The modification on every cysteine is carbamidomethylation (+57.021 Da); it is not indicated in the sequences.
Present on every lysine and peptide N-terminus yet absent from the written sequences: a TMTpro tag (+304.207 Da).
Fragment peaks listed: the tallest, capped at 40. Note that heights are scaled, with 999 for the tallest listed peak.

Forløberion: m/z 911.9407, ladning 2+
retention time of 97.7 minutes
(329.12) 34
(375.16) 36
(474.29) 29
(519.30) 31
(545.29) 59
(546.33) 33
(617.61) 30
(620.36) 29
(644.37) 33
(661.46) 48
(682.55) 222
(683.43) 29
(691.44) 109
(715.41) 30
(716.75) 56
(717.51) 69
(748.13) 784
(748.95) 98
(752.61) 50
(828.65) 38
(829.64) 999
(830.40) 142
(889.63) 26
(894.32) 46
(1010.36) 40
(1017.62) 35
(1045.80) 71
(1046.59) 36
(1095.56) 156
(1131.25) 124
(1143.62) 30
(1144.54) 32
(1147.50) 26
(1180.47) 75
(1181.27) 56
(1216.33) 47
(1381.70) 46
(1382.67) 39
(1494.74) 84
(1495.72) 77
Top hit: DVTGPDEESFLYF (probable)
PTMs: only the fixed ones
Calculated monoisotopic mass: 1821.8634 Da
Share of listed intensity explained: 10%
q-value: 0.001
Peptide ends: one end was not made by the enzyme
Matched peaks:
* 329.12 = y2
* 519.30 = b2
* 620.36 = b3
* 889.63 = b6
* 1147.50 = b8
* 1381.70 = b10
* 1382.67 = b10+i
* 1494.74 = b11
* 1495.72 = b11+i

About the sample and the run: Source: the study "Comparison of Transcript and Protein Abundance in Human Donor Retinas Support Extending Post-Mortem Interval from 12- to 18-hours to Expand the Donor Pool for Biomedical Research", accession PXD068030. Sample organism: Homo sapiens. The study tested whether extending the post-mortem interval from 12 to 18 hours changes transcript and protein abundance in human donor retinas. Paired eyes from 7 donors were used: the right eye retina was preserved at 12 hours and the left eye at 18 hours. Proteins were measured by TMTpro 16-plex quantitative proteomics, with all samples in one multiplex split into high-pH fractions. The sample: material: retina (macular punch inferior to fovea); mixed in multiplex: post-mortem interval 12 h and 18 h, 7 donors; fraction: high pH fraction 20% acetonitrile. Digestion was done with trypsin. Note that the data were acquired on Orbitrap Eclipse with CID fragmentation. Fragment masses are of low resolution, good to about 0.5 m/z.